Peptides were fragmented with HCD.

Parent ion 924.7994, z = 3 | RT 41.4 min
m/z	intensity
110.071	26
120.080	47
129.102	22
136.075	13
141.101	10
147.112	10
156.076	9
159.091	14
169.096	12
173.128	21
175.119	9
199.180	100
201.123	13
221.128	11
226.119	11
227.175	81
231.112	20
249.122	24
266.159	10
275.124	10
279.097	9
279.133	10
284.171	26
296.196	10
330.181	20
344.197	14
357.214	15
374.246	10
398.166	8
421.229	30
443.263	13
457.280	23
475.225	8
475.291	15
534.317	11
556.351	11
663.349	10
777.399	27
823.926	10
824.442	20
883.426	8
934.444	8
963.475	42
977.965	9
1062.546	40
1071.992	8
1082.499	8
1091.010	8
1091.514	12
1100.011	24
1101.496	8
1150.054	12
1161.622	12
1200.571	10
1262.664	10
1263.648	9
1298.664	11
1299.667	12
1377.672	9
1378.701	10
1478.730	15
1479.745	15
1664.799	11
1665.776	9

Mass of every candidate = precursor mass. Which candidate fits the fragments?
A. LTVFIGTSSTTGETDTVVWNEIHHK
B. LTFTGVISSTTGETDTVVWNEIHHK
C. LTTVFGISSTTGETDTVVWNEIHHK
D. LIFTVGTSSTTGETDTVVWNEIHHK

Chosen: D (LIFTVGTSSTTGETDTVVWNEIHHK). b and y ions matched to peaks: 15 for A, 14 for B, 14 for C and 18 for D.

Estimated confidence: near certain, 99%
Interpreted peaks: 110.071 is imm H, 120.080 is imm F, 129.102 is y1-H2O, 147.112 is y1, 159.091 is imm W, 173.128 is internal-TV-CO, 199.180 is a2, 201.123 is internal-TV, 221.128 is internal-FT-CO, 227.175 is b2, 231.112 is internal-FT-H2O, 249.122 is internal-FT, 266.159 is y2-H2O, 275.124 is internal-HH, 284.171 is y2, 374.246 is b3, 421.229 is y3, 457.280 is b4-H2O, 475.291 is b4, 534.317 is y4, 556.351 is b5-H2O, 663.349 is y5, 777.399 is y6, 883.426 is y15²⁺, 963.475 is y7, 1062.546 is y8, 1091.010 is y20-H2O²⁺, 1091.514 is y20-NH3²⁺, 1100.011 is y20²⁺, 1161.622 is y9, 1262.664 is y10, 1377.672 is y11, 1478.730 is y12, 1479.745 is y12 iso1, 1664.799 is y14